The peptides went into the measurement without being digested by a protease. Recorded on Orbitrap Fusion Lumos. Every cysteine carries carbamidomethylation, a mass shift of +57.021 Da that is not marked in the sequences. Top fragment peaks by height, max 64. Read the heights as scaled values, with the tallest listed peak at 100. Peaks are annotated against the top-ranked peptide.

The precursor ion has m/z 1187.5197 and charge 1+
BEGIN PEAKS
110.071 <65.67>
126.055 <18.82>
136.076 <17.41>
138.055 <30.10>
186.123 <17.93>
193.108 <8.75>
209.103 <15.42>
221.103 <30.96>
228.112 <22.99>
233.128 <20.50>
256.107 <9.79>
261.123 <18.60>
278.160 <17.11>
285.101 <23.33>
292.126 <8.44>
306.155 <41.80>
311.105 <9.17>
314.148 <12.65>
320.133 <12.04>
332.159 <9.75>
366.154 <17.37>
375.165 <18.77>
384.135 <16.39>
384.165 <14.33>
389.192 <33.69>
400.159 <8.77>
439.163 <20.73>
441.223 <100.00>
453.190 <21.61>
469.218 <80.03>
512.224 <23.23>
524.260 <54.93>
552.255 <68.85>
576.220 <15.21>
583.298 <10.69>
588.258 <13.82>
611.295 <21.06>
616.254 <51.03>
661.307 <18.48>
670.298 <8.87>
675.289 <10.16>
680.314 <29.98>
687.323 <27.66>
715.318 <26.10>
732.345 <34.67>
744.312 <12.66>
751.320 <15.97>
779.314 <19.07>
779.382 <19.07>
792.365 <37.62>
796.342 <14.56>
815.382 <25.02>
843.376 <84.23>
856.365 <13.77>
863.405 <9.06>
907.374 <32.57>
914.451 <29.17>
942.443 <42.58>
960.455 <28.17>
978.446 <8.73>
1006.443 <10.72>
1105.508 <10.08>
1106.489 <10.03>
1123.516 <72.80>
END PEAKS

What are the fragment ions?
856.365 -> y6 | 261.123 -> b2 +YP | 332.159 -> b3 +A | 469.218 -> b4 +H | 616.254 -> b5 +M[+15.9949] | 779.314 -> b6 +Y | 907.374 -> b7 +Q | 1006.443 -> b8 +V | 792.365 -> y6-CH4SO | 863.405 -> y7-CH4SO | 960.455 -> y8-CH4SO | 552.255 -> b5-CH4SO | 715.318 -> b6-CH4SO | 843.376 -> b7-CH4SO | 942.443 -> b8-CH4SO | 233.128 -> a2 | 441.223 -> a4 | 588.258 -> a5 | 751.320 -> a6 | 978.446 -> a8 | 1123.516 -> prec-CH4SO | 306.155 -> int PAH | 439.163 -> int M[+15.9949]YQ | 453.190 -> int PAHM[+15.9949] | 576.220 -> int HM[+15.9949]YQ | 744.312 -> int PAHM[+15.9949]YQ | 110.071 -> H immonium | 136.076 -> Y immonium

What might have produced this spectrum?
YPAHM[+15.9949]YQVY
Assignment confidence: very high, 99%

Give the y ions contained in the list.
y6.